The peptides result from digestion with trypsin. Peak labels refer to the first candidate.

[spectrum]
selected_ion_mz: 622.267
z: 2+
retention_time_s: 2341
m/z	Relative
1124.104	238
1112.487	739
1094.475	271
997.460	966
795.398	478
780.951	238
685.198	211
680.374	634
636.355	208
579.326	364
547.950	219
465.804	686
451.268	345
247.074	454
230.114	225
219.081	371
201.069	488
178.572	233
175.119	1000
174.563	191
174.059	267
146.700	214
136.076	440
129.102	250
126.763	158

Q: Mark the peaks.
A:
mz,ion
175.119,y1 +R
451.268,y3 +YI
579.326,y4 +Q
680.374,y5 +T
795.398,y6 +D
997.460,y8 +SD
1112.487,y9 +D
247.074,b2 +MD
1094.475,y9-H2O
219.081,a2
230.114,int TQ
136.076,Imm-Y

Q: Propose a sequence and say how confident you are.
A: MDSDDTQYIR
Reliability: 99%